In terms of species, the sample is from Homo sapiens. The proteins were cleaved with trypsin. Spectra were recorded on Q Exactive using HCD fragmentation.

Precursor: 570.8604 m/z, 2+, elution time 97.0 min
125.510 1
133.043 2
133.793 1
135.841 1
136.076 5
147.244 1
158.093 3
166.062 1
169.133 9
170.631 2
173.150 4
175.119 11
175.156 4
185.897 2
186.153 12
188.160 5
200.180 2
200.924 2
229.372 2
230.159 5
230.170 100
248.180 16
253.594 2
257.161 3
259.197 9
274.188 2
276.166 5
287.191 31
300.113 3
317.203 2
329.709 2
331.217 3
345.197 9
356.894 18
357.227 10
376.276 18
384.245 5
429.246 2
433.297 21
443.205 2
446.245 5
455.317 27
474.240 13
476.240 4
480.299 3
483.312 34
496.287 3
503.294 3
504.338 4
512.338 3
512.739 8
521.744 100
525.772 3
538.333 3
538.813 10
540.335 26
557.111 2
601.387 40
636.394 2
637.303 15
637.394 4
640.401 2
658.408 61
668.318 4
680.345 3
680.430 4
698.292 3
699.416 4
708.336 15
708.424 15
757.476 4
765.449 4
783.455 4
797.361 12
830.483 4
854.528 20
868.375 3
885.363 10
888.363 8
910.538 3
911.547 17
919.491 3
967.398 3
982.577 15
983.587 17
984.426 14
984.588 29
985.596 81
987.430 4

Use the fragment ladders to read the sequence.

Converting the precursor at m/z 570.8604 (2+) to neutral mass gives 1139.706 Da.

With water plus a proton (19.018) as the starting point, the y ladder from the C-terminus reads:
y1 376.276: +357.258 = K(+229.16)
y2 433.297: +57.021 = G
y3 504.338: +71.041 = A
y4 601.387: +97.049 = P
y5 658.408: +57.021 = G
y6 757.476: +99.068 = V
y7 854.528: +97.052 = P
From the last y ion to the whole peptide (MH+): 286.19 = G with the terminal +229.16

b series, N-terminal residue first, counted from a proton (1.007):
b1 287.191: +286.184 = G with the terminal +229.16
b2 384.245: +97.054 = P
b3 483.312: +99.067 = V
b4 540.335: +57.023 = G
b6 708.424: +168.089 = possibly A + P
b7 765.449: +57.025 = G
Mass difference, last b ion to MH+ minus H2O: 357.25 = K(+229.16)

The peptide that matches is (+229.16)-GPVGPAGK(+229.16), with a calculated mass of 1139.707 Da.

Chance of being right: 99%
Fragment ions:
376.28  y1
433.30  y2
504.34  y3
601.39  y4
658.41  y5
329.71  y5 2+
757.48  y6
854.53  y7
287.19  b1
384.25  b2
483.31  b3
540.34  b4
708.42  b6
765.45  b7
259.20  a1
455.32  a3
512.34  a4
680.43  a6
230.17  tag ion